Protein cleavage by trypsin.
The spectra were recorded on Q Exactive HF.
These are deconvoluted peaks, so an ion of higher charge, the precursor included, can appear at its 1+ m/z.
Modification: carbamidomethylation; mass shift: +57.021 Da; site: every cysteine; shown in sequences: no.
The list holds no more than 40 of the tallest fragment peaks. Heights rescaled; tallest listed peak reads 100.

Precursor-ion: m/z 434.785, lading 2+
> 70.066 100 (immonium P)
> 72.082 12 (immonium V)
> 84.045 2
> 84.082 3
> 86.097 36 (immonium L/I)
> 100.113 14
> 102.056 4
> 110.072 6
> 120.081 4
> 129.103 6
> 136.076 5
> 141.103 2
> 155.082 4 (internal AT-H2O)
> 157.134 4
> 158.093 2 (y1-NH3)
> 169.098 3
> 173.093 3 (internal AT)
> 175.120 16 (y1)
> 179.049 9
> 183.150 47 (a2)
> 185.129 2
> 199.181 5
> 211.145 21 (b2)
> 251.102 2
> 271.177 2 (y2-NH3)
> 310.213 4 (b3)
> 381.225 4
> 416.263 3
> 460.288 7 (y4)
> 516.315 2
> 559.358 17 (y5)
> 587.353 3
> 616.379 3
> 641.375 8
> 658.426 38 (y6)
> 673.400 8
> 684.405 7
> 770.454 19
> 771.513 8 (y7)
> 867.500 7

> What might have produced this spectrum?
PIVVATIR
Probability correct: 99%

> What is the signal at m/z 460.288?
m/z 460.288 is labelled y4, which refers to the last 4 residues (ATIR), charge 1+.